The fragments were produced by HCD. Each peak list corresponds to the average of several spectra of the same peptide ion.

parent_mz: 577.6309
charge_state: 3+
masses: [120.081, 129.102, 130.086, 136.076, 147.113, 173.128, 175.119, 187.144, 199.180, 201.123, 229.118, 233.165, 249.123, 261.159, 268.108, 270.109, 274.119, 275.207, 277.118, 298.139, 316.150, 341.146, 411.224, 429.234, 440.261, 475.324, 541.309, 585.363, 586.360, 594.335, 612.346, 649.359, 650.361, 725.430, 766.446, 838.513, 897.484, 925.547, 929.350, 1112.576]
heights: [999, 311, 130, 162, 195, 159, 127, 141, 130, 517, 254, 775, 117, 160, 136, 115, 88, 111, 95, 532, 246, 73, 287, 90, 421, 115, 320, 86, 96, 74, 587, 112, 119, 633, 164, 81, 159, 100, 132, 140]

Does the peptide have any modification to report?
No.

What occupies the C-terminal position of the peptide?
K, lysine.

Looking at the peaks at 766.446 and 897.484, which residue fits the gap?
The residue matching the gap of 131.038 is methionine (M), residue mass 131.040.

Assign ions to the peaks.
120.081  imm. F
233.165  a(2)
129.102  y(1)-H2O
147.113  y(1)
766.446  y(6)
136.076  imm. Y
261.159  b(2)
897.484  y(7)
1112.576  y(9)
130.086  y(1)-NH3
475.324  y(4)
275.207  y(2)
586.360  y(5)-NH3

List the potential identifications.
LFEGTASQMYQSLKK (0.99)

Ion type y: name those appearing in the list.
y1, y2, y4, y6, y7 and y9.

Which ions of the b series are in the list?
b2.